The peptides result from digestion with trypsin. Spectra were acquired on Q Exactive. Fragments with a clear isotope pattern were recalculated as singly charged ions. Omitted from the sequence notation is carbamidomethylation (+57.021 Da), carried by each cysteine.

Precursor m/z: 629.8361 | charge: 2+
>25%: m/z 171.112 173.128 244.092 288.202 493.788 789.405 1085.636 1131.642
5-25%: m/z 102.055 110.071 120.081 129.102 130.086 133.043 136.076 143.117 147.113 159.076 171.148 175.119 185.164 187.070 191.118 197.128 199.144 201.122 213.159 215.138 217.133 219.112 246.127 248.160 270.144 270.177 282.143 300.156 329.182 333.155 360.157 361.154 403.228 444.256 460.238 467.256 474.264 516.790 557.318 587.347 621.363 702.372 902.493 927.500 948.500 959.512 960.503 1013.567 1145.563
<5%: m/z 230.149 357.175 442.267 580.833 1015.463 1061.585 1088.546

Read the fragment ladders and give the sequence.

Precursor neutral mass is 1257.658 Da (m/z 629.8361, charge state 2+).

The y ladder begins at 19.018 (water plus a proton) and is read from the C-terminus:
y1 175.119: +156.101 = R
y2 288.202: +113.083 = L/I
y3 403.228: +115.026 = D
y4 474.264: +71.036 = A
y5 587.347: +113.083 = L/I
y6 702.372: +115.025 = D
y7 789.405: +87.033 = S
y8 902.493: +113.088 = L/I
y9 959.512: +57.019 = G
y10 1088.546: +129.034 = E
y11 1145.563: +57.017 = G
The gap from the last y ion to the whole peptide (MH+) is 113.10, which corresponds to L/I

b ladder (N-terminus first), start = proton (1.007):
b2 171.112: +170.105 = a gap, perhaps A + V, or G + L/I
b3 300.156: +129.044 = E
b4 357.175: +57.019 = G

IGEGLSDIADIR matches; calculated mass 1257.656 Da. The steps do not tell L from I, so the letters chosen there are not shown by the ladders.

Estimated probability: 0.99
Peak annotations:
mz,ion
175.12,y1
288.20,y2
403.23,y3
474.26,y4
587.35,y5
702.37,y6
789.41,y7
902.49,y8
959.51,y9
1088.55,y10
1145.56,y11
171.11,b2
300.16,b3
357.18,b4
282.14,b3-H2O
143.12,a2
329.18,a4
244.09,internal GEG
102.06,imm. E